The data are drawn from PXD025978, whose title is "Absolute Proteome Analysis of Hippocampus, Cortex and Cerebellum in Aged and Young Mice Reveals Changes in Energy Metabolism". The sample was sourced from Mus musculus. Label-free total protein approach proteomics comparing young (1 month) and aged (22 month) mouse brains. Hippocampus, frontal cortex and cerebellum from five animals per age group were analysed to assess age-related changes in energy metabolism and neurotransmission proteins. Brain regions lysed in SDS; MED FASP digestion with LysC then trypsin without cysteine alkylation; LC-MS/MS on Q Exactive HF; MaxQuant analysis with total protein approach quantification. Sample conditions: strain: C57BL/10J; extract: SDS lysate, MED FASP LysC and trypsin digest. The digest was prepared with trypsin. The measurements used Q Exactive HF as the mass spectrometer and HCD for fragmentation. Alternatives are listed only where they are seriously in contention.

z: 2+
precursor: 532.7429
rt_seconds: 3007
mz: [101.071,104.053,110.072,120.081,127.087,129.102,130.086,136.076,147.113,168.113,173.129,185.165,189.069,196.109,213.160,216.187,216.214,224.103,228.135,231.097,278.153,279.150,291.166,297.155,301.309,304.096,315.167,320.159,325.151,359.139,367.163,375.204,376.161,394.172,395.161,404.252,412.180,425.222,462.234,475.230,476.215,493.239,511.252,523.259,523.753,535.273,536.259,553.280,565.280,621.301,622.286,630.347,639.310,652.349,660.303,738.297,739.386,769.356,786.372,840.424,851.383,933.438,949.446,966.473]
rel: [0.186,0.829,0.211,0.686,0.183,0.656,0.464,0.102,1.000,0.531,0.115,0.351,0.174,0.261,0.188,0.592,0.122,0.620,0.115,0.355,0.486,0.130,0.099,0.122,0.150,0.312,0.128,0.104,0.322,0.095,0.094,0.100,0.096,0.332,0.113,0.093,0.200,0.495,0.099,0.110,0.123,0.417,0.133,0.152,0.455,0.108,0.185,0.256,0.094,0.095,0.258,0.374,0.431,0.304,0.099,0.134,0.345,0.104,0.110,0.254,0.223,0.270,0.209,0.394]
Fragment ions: [(147.113, "y1"), (291.166, "y3"), (404.252, "y4"), (630.347, "y6"), (933.438, "y9"), (189.069, "b2"), (304.096, "b3"), (129.102, "y1-H2O"), (130.086, "y1-NH3"), (104.053, "imm(M)")]
Putative peptide: MGDMPELSGK
Est. probability: 99%
Close rivals: none found
PTMs: none | Formula: C43H73N11O16S2 | Mass error: +3.2 ppm | Intensity explained: 25% | Bond coverage: 7 of 9 | Species: Mus musculus | Neutral mass: 1063.471 Da | Stretches of unproven order: P5-E6, S8-G9